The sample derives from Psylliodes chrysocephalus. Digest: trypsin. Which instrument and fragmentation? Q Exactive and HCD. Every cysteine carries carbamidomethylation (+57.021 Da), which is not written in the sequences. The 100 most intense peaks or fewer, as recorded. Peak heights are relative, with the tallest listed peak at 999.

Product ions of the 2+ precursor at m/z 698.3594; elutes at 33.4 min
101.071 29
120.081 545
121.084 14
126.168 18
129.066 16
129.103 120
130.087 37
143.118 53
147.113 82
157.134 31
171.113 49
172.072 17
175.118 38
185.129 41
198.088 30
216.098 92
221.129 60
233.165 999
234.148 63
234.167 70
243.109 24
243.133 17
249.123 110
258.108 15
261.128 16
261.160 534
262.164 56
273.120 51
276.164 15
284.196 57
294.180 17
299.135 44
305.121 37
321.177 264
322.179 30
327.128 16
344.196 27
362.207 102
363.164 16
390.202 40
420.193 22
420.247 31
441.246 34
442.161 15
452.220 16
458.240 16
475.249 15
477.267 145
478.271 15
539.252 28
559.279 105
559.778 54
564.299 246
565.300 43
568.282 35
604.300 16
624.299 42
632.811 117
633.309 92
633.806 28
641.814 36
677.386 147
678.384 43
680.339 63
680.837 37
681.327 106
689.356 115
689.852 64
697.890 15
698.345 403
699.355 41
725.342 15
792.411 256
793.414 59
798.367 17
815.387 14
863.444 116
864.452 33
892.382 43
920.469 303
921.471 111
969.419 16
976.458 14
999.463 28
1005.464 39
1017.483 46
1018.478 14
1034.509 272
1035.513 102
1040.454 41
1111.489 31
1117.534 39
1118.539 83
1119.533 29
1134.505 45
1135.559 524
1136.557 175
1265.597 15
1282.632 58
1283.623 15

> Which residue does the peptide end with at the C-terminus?
Lysine, K.

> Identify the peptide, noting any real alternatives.
- IFTNGADLSGVSSK, 99%

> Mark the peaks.
a2: 233.165
Imm-F: 120.081
b2: 261.160
y12: 1135.559
y10: 920.469
y11: 1034.509
y3: 321.177
y8: 792.411
y6: 564.299
y12 iso1: 1136.557
y7: 677.386
y5: 477.267
y1-H2O: 129.103
y13-H2O++: 632.811
y9: 863.444
parent-H2O++: 689.356
y10 iso1: 921.471
internal-FT: 249.123
y12-H2O++: 559.279
b3: 362.207
y11 iso1: 1035.513
internal-TN: 216.098
y13-H2O++ iso1: 633.309
y12-NH3: 1118.539
y1: 147.113
a2 iso1: 234.167
parent-H2O++ iso1: 689.852
y2: 234.148
internal-FT-CO: 221.129
y8 iso1: 793.414
y13: 1282.632
b2 iso1: 262.164
y12-H2O++ iso1: 559.778
internal-TNG: 273.120
y11-NH3: 1017.483
y6 iso1: 565.300
y7 iso1: 678.384
y12-H2O: 1117.534
y1-NH3: 130.087
y13++: 641.814
y12++: 568.282
y9 iso1: 864.452
y4: 420.247
internal-TN-H2O: 198.088
y3 iso1: 322.179
y12-NH3 iso1: 1119.533
internal-GA-CO: 101.071
y13-H2O++ iso2: 633.806
b3-H2O: 344.196
internal-NGA: 243.109
internal-NG: 172.072
internal-FTN: 363.164
b4-H2O: 458.240
b6: 604.300
internal-GA: 129.066
y10-NH3++: 452.220
y5 iso1: 478.271
y13-NH3: 1265.597
b8-NH3: 815.387
Imm-F iso1: 121.084
y11-NH3 iso1: 1018.478
Looks chimeric with: FLELCQEAQEK (2+, m/z 697.84): b3 390.202, y4 475.249, y7 892.382, y8 1005.464, y9 1134.505